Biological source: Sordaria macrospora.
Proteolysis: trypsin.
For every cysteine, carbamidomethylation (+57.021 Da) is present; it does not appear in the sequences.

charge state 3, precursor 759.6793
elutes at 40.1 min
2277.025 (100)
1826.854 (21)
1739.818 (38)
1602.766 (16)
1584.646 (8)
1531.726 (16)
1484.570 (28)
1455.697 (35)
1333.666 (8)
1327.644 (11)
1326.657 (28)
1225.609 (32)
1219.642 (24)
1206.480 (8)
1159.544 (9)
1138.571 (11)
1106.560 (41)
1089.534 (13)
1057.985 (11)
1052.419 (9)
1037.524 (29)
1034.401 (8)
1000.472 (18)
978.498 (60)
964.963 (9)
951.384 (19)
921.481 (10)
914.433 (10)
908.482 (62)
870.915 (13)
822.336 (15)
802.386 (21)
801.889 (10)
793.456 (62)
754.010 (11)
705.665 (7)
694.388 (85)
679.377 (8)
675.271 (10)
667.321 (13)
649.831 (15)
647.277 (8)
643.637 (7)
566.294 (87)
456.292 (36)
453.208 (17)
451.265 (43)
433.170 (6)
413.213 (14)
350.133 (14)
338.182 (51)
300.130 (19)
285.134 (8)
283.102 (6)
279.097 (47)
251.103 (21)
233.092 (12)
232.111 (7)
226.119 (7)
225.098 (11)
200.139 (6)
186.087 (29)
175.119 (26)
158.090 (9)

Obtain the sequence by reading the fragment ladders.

Taking the precursor at m/z 759.6793 with its charge of 3+, we get a neutral mass of 2276.016 Da.

y ladder as read from the C-terminus, with water plus a proton (19.018) as the base:
y1 175.119: +156.101 = R
y2 338.182: +163.063 = Y
y3 451.265: +113.083 = L/I
y4 566.294: +115.029 = D
y5 694.388: +128.094 = K
y6 793.456: +99.068 = V
y7 908.482: +115.026 = D
y8 1037.524: +129.042 = E
y9 1138.571: +101.047 = T
y10 1225.609: +87.038 = S
y11 1326.657: +101.048 = T
y12 1455.697: +129.040 = E
y13 1602.766: +147.069 = F
y14 1739.818: +137.052 = H
y15 1826.854: +87.036 = S
Step from the last y ion to MH+: 450.17 = unidentified residues

With a proton (1.007) as the starting point, the b ladder from the N-terminus reads:
b2 279.097: +278.090 = possibly D + Y, or F + M, or M + M(+15.99) (order not shown)
b3 350.133: +71.036 = A
b(n) 675.271: +325.138 = unidentified residues
b(n) 822.336: +147.065 = F
b(n) 951.384: +129.048 = E
b(n) 1052.419: +101.035 = T
b(n) 1484.570: +432.151 = unidentified residues

The complement of y 1826.854 lies 101.04 from b 350.133: T

That gives <278.090>ATSHFETSTEDVKDLYR; these steps do not settle the rest. L stands for leucine or isoleucine, which have the same mass.

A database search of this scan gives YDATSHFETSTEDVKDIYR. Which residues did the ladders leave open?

The gap of 278.090 is YD, calculated 278.090.
The peptide's calculated mass is 2276.023 Da.

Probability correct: 99%
Assigned peaks:
158.090 → y1-NH3
175.119 → y1
225.098 → SH internal
251.103 → a2
279.097 → b2
285.134 → HF internal
338.182 → y2
350.133 → b3
433.170 → b4-H2O
451.265 → y3
566.294 → y4
647.277 → a6
675.271 → b6
694.388 → y5
754.010 → precursor-NH3^3
793.456 → y6
801.889 → y13^2
822.336 → b7
908.482 → y7
951.384 → b8
1037.524 → y8
1052.419 → b9
1138.571 → y9
1225.609 → y10
1326.657 → y11
1455.697 → y12
1484.570 → b13
1602.766 → y13
1739.818 → y14
1826.854 → y15
2277.025 → precursor